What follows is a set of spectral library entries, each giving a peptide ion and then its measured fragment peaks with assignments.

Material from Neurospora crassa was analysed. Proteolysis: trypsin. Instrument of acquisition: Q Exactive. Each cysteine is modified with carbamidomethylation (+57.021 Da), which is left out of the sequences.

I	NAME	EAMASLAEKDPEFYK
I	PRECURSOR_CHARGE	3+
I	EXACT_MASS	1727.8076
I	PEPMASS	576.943
peak	m/z	Relative intensity	assignment
1	101.072	11
2	102.056	16	a_1
3	104.054	75	immonium M
4	110.072	35
5	112.088	10
6	120.081	91	immonium F
7	127.087	15
8	129.103	100	y_1-H2O
9	130.087	21	y_1-NH3
10	136.076	47	immonium Y
11	141.102	11
12	143.119	12
13	147.113	30	y_1
14	155.082	33
15	159.077	10
16	159.113	9
17	173.093	25	a_2
18	173.129	29
19	175.091	17
20	175.120	37
21	183.077	16	b_2-H2O
22	183.114	13
23	185.166	9
24	186.124	36
25	187.145	11
26	193.098	10
27	201.088	20	b_2
28	201.124	23
29	203.085	9
30	214.119	12
31	227.103	13
32	233.167	45
33	240.135	11
34	244.166	18
35	254.149	15
36	261.159	24
37	272.173	72
38	310.176	22	y_2
39	314.117	35	b_3-H2O
40	345.188	10
41	374.173	17	int(PEF)
42	457.245	15	y_3
43	548.295	11
44	549.388	18
45	589.263	13
46	611.351	11
47	653.257	13
48	663.832	10	y_11(2+)
49	683.343	61	y_5
50	712.405	16
51	739.370	12
52	759.365	27
53	776.373	9
54	798.364	13	y_6
55	823.359	15
56	827.420	9
57	830.402	46
58	859.511	19
59	860.511	22
60	894.395	14
61	926.459	16	y_7
62	940.506	18
63	1055.500	8	y_8
64	1126.531	10	y_9
Confidence: 0.99

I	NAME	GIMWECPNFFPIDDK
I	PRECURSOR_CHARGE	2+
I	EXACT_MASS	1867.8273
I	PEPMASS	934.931
peak	m/z	Relative intensity	assignment
1	101.072	3
2	104.054	35	immonium M
3	110.072	10
4	120.082	22	immonium F
5	129.066	3
6	129.103	18	y_1-H2O
7	130.065	6
8	130.087	6	y_1-NH3
9	132.081	6
10	133.044	5	immonium C(cam)
11	136.076	9
12	143.118	23	a_2
13	147.113	13	y_1
14	157.134	4
15	159.092	47	immonium W
16	170.060	7
17	171.113	21	b_2
18	175.119	9
19	183.150	11	int(PI-CO)
20	184.074	23
21	185.165	2
22	187.087	4
23	200.140	5
24	201.124	4
25	211.145	7	int(PI)
26	212.104	17	int(PN)
27	213.160	4
28	216.100	6
29	226.120	4
30	242.150	3
31	257.132	12
32	262.141	26	y_2
33	288.135	4	int(WE-CO)
34	290.080	4	int(EC)
35	290.133	23	int(MW-CO)
36	299.103	5
37	300.157	5
38	302.154	13	b_3
39	316.131	13	int(WE)
40	318.128	22	int(MW)
41	326.173	14	int(PID)
42	331.144	4
43	359.173	18	int(PNF)
44	372.134	6	int(CPN)
45	377.167	34	y_3
46	441.200	21	int(PIDD)
47	447.173	8	int(MWE)
48	459.206	8
49	473.239	4	int(FPID)
50	476.164	7	int(WEC)
51	478.244	5
52	488.232	8	b_4
53	490.251	5	y_4
54	506.244	7	int(PNFF)
55	519.203	7	int(CPNF)
56	569.293	9	y_5-H2O
57	587.306	100	y_5
58	617.274	5	b_5
59	627.380	4
60	716.368	5	y_6-H2O
61	734.374	20	y_6
62	881.440	7	y_7
63	1092.541	20	y_9
64	1252.546	6
Confidence: 0.90

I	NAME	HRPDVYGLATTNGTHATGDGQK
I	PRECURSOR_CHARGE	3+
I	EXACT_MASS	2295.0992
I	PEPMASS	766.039
peak	m/z	Relative intensity	assignment
1	110.072	85	immonium H
2	111.878	13
3	129.102	93	y_1-H2O
4	130.087	32	y_1-NH3
5	136.076	22	immonium Y
6	147.113	59	y_1
7	175.119	57
8	258.144	12	y_2-NH3
9	261.241	14
10	277.141	23	b_2-NH3
11	294.168	60	b_2
12	332.194	51	y_3
13	407.198	22	y_8(2+)
14	413.204	71	b_7(2+)
15	455.747	25
16	469.745	70	b_8(2+)
17	504.243	22	y_5
18	505.260	18	b_9(2+)
19	506.249	49	b_4
20	535.770	13
21	546.781	21	b_10-H2O(2+)
22	605.297	29	y_6
23	676.326	68	y_7
24	747.362	15
25	749.360	16
26	787.879	15
27	800.574	15
28	810.899	16	b_15(2+)
29	813.387	26	y_8
30	825.402	100	b_7
31	938.478	57	b_8
32	971.446	21	y_10
33	1009.527	24	b_9
34	1085.477	20
35	1221.435	15
36	1287.582	19	y_13
Confidence: 0.99

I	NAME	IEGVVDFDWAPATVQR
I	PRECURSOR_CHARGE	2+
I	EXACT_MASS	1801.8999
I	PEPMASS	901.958
peak	m/z	Relative intensity	assignment
1	101.072	5	immonium Q
2	110.072	5
3	120.081	30	immonium F
4	129.103	27	int(GV-CO)
5	136.076	11
6	157.098	10	int(GV)
7	158.093	5	y_1-NH3
8	159.092	8	immonium W
9	169.098	6	int(AP)
10	173.129	5	int(TV-CO)
11	175.119	29	y_1
12	184.074	6
13	187.072	11	int(EG)
14	201.124	4	int(TV)
15	211.145	5
16	213.160	5
17	215.104	6	int(VD)
18	215.140	30	a_2
19	228.135	4	int(VQ)
20	240.135	12	int(APA)
21	243.110	5
22	243.134	57	b_2
23	256.166	6	int(GVV)
24	258.146	8
25	263.104	6	int(DF)
26	268.130	6	int(EGV-H2O)
27	270.146	5	int(PAT)
28	272.125	7
29	286.140	29	int(EGV)
30	300.156	77	b_3
31	303.179	9	y_2
32	339.203	6
33	351.203	5
34	357.214	4
35	358.212	6
36	371.192	5	int(GVVD)
37	371.231	37	a_4
38	378.129	5	int(DFD)
39	385.210	14	int(EGVV)
40	399.225	16	b_4
41	402.247	6	y_3
42	449.190	4
43	482.225	4
44	484.226	5
45	503.297	8	y_4
46	654.359	12	y_6-NH3
47	671.386	100	y_6
48	692.369	5
49	742.423	47	y_7
50	785.386	5
51	839.434	6
52	876.390	17
53	928.502	66	y_8
54	953.483	19
55	1023.458	10
56	1043.528	30	y_9
57	1065.523	4
58	1108.533	5
59	1136.540	8
60	1190.600	28	y_10
61	1305.628	32	y_11
62	1307.613	4
63	1404.689	22	y_12
64	1560.768	4
Confidence: 0.99